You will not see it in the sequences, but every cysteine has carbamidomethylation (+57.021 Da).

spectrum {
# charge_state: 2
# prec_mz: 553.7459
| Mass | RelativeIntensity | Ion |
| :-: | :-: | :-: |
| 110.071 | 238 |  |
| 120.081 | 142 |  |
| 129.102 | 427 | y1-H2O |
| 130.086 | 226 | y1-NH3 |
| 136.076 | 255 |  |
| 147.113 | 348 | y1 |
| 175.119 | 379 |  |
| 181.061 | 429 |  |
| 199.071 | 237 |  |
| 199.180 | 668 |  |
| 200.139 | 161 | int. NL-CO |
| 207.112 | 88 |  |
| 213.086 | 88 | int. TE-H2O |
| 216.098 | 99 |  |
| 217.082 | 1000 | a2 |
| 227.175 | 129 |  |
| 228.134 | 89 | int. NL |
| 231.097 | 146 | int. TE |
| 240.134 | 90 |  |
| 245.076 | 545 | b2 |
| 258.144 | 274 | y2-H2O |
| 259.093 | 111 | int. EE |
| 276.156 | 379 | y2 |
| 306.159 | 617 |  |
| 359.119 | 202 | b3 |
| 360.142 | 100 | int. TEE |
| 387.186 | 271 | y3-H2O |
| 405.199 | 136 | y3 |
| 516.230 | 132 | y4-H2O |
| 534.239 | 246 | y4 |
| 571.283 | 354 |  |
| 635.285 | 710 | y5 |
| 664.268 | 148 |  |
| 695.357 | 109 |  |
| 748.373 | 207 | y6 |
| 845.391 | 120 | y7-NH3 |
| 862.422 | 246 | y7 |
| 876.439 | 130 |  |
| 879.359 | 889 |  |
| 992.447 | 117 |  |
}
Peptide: DENLTEEEK - very high, 99%
Modifications: none; Intensity explained: 55%; Measured neutral mass: 1105.477 Da; Residues the ladder does not order: D1-E2

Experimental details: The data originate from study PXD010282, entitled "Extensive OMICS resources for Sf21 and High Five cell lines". Species listed for the study: Spodoptera frugiperda and Trichoplusia ni. Sample details: strain: Sf21; material: cells; extract: tryptic peptides, high pH reversed-phase prefractionated; method: MaxQuant Andromeda peak list, HCD FTMS. The proteins underwent trypsin digestion. These are deconvoluted peaks, so an ion of higher charge, the precursor included, can appear at its 1+ m/z.